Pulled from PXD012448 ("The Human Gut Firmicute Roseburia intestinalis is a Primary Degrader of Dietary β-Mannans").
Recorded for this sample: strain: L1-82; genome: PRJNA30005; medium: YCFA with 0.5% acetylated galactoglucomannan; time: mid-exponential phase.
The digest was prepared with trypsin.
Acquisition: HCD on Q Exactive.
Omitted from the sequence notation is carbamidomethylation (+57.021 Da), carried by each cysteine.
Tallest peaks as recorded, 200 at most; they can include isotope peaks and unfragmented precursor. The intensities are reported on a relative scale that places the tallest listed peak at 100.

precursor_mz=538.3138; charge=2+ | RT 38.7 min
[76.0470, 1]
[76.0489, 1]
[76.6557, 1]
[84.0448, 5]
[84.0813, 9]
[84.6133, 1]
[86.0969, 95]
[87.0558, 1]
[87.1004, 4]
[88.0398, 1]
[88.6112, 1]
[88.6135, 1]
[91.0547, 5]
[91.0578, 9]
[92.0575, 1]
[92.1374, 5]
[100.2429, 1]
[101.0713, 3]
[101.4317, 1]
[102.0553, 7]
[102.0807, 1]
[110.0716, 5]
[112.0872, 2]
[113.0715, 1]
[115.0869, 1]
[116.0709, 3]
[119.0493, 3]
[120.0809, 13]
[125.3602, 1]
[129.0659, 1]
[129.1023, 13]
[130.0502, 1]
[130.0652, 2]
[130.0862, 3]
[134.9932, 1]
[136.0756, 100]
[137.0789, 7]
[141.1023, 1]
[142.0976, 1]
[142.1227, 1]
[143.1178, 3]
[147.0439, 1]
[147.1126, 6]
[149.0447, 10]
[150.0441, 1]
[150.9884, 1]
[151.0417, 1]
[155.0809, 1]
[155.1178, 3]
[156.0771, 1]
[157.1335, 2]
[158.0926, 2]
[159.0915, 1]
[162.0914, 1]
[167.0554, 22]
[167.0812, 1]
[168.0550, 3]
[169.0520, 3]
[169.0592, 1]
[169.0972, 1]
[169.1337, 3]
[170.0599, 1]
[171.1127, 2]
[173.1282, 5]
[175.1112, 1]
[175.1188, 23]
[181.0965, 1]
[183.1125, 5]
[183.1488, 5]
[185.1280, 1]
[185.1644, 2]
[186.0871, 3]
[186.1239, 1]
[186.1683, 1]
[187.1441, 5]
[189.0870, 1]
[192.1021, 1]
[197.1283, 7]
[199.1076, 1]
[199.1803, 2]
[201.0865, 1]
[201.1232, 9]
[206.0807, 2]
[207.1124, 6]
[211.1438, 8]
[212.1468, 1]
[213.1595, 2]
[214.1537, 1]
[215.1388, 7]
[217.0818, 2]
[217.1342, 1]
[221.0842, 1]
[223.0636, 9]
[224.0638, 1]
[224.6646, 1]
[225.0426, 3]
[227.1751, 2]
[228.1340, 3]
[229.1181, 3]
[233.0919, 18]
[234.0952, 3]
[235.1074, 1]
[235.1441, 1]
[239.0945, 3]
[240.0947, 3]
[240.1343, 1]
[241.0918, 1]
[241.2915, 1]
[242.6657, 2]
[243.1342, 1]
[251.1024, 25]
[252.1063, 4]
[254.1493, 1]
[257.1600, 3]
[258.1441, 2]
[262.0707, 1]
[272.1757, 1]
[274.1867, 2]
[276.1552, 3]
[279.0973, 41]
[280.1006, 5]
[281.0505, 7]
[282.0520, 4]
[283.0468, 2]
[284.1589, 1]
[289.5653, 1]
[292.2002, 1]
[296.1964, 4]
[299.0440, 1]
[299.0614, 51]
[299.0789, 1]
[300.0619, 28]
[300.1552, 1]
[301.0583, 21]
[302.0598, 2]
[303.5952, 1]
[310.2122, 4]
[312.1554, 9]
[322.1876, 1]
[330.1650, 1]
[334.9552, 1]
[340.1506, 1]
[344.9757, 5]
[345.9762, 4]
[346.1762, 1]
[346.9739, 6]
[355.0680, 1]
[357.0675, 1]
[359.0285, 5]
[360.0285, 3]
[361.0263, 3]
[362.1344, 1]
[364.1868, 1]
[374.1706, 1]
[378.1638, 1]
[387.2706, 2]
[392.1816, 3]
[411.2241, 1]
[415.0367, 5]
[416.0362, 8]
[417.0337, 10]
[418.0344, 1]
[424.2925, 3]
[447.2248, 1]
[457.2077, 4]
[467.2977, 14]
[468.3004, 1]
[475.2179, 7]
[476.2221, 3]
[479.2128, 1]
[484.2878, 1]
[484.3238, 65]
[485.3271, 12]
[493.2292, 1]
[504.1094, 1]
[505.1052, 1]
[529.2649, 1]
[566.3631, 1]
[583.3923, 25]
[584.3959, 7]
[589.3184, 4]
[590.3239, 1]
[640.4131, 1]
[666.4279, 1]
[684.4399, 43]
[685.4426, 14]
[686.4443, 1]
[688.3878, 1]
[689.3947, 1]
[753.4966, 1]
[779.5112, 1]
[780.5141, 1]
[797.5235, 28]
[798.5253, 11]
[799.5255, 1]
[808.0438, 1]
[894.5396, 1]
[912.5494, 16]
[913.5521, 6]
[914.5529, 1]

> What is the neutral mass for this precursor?
With 1.00728 as the proton mass, (m/z − 1.00728) × 2 = 1074.613 Da.

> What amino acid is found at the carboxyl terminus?
Arginine, R.

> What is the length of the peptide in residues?
Number of residues: 9.

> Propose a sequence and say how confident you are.
YDLTVPLVR
Chance of being right: 99%

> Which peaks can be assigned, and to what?
86.0969 → immonium L/I
87.1004 → immonium L/I 13C
88.0398 → immonium D
112.0872 → immonium R-NH3
136.0756 → immonium Y
137.0789 → immonium Y 13C
158.0926 → y1-NH3
169.1337 → VP-CO internal
173.1282 → TV-CO internal
175.1188 → y1
183.1125 → TV-H2O internal
183.1488 → PL-CO internal
185.1644 → LV-CO internal
187.1441 → LT-CO internal
197.1283 → VP internal
201.1232 → TV internal
211.1438 → PL internal
212.1468 → PL internal 13C
213.1595 → LV internal
215.1388 → LT internal
229.1181 → DL internal
242.6657 → y4^2+
251.1024 → a2
252.1063 → a2 13C
257.1600 → y2-NH3
274.1867 → y2
279.0973 → b2
280.1006 → b2 13C
292.2002 → y5^2+
310.2122 → VPL internal
312.1554 → DLT-H2O internal
330.1650 → DLT internal
364.1868 → a3
374.1706 → b3-H2O
387.2706 → y3
392.1816 → b3
467.2977 → y4-NH3
468.3004 → y4-NH3 13C
475.2179 → b4-H2O
476.2221 → b4-H2O 13C
484.3238 → y4
485.3271 → y4 13C
493.2292 → b4
566.3631 → y5-NH3
583.3923 → y5
584.3959 → y5 13C
666.4279 → y6-H2O
684.4399 → y6
685.4426 → y6 13C
686.4443 → y6 13C2
779.5112 → y7-H2O
780.5141 → y7-H2O 13C
797.5235 → y7
798.5253 → y7 13C
799.5255 → y7 13C2
894.5396 → y8-H2O
912.5494 → y8
913.5521 → y8 13C
914.5529 → y8 13C2

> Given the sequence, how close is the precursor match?
The m/z should be 538.3109 in theory, so the error is +5.3 ppm.